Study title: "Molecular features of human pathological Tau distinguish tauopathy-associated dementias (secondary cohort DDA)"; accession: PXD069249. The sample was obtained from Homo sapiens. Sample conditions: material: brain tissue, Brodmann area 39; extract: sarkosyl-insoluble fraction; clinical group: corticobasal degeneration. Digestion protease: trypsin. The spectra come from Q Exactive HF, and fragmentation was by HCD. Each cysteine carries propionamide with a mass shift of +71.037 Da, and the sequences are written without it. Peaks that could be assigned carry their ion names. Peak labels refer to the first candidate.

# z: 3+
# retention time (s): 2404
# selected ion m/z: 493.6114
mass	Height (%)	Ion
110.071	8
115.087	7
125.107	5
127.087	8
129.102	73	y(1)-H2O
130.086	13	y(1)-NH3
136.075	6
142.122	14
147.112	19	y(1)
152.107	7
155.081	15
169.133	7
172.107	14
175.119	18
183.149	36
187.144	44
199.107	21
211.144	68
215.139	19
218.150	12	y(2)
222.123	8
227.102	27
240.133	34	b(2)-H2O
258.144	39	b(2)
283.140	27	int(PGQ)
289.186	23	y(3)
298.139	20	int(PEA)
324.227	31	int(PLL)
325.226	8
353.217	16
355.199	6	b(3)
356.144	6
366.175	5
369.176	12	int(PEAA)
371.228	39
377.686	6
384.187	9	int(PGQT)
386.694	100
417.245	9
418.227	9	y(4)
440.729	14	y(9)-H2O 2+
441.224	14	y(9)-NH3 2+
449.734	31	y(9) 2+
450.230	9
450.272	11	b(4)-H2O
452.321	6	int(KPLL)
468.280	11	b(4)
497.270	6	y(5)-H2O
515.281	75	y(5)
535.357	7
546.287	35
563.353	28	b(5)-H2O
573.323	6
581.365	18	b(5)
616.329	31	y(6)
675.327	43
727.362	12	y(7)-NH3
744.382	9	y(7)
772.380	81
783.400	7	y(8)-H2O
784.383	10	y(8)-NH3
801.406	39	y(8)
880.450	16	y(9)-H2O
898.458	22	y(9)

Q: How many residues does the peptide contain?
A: The peptide is 14 residues long.

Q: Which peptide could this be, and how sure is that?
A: EKPLLPGQTPEAAK, high, 99%

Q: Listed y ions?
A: y1, y2, y3, y4, y5, y6, y7, y8 and y9.

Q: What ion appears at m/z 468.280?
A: Assignment for m/z 468.280: b(4), i.e. the first 4 residues (EKPL), charge 1+.

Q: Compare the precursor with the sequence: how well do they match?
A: Referenced to the computed m/z of 493.6120, the error is -1.1 ppm.

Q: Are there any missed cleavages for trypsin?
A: Zero missed sites.